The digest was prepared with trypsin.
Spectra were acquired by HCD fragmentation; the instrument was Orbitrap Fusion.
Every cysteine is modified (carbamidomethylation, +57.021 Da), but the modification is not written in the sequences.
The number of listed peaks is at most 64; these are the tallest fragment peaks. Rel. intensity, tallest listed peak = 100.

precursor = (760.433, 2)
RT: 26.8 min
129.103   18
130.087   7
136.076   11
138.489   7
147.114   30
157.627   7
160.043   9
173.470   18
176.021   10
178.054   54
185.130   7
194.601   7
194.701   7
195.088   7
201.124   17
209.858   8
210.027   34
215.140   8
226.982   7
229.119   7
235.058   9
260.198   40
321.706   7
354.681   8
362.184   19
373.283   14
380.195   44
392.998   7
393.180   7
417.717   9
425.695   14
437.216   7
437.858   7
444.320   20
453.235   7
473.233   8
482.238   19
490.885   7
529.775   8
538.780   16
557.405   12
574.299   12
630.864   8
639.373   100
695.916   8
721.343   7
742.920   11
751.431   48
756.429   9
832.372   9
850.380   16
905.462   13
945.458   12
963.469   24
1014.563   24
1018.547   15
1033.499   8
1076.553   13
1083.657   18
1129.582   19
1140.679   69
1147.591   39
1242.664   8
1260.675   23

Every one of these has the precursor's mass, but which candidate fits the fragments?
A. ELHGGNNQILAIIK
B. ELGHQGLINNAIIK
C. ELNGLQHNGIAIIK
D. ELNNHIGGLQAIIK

Answer: A

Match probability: 99%
Fragment ions: 129.103 = y1-H2O+, 130.087 = y1-NH3+, 147.114 = y1+, 185.130 = int. LA, 195.088 = int. HG, 215.140 = a2+, 260.198 = y2+, 362.184 = b3-H2O+, 373.283 = y3+, 380.195 = b3+, 425.695 = b8++, 437.216 = b4+, 444.320 = y4+, 473.233 = b9-H2O++, 482.238 = b9++, 529.775 = b10-H2O++, 538.780 = b10++, 557.405 = y5+, 574.299 = b11++, 630.864 = y12-NH3++, 639.373 = y12++, 695.916 = y13++, 751.431 = parent-H2O++, 832.372 = b8-H2O+, 850.380 = b8+, 945.458 = b9-H2O+, 963.469 = b9+, 1076.553 = b10+, 1083.657 = y10+, 1129.582 = b11-H2O+, 1140.679 = y11+, 1147.591 = b11+, 1242.664 = b12-H2O+, 1260.675 = b12+